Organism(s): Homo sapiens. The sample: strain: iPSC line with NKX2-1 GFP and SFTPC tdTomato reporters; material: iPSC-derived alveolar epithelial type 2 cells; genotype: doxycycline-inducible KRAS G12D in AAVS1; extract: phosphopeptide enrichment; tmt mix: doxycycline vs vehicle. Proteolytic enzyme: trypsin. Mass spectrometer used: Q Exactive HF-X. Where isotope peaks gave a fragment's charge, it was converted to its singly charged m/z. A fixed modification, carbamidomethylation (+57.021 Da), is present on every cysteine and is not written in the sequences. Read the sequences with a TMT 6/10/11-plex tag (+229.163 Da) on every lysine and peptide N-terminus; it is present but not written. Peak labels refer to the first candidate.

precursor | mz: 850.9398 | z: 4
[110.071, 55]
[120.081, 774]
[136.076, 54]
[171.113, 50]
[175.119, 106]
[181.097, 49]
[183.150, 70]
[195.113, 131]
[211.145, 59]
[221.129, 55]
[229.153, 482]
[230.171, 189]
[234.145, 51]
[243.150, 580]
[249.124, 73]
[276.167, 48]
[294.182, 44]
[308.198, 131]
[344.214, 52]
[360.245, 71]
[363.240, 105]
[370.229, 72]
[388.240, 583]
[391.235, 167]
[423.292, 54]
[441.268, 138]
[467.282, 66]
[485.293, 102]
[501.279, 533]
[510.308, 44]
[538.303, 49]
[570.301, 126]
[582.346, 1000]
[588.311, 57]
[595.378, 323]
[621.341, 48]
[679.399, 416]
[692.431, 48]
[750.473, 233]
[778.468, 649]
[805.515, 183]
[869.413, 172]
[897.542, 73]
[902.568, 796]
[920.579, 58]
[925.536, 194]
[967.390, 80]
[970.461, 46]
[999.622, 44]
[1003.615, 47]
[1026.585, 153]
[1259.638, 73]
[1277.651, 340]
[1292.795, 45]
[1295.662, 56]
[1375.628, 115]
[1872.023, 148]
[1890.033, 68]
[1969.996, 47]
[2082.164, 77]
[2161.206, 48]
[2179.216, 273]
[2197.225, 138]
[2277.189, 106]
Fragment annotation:
mz,ion
175.12,y1 +R
276.17,y2 +T
501.28,y4 +PQ
967.39,y8
1375.63,y12
388.24,b2 +GT
485.29,b3 +P
582.35,b4 +P
679.40,b5 +P
778.47,b6 +V
925.54,b7 +F
1026.59,b8 +T
570.30,y5-H3PO4
869.41,y8-H3PO4
970.46,y9-H3PO4
1277.65,y12-H3PO4
1970.00,y16-H3PO4
2277.19,y19-H3PO4
370.23,b2-H2O
467.28,b3-H2O
360.25,a2
750.47,a6
897.54,a7
183.15,internal-PL-CO
195.11,internal-PP
211.15,internal-PL
221.13,internal-FT-CO
249.12,internal-FT
294.18,internal-PPV
308.20,internal-PPL
391.24,internal-PPPV
538.30,internal-PPPVF
120.08,imm. F
230.17,cleaved tag
Assignment: GTPPPVFTPPLPKGT(+79.97)PPLTPSDS(+79.97)PQTR
P(correct): 0.65
Competing matches: GTPPPVFTPPLPKGT(+79.97)PPLTPS(+79.97)DSPQTR, 0.25
Localization is not certain.
Source protein: Zinc finger CCHC domain-containing protein 8 (ZCCHC8, Q6NZY4)
Precursor neutral mass: 3399.730 Da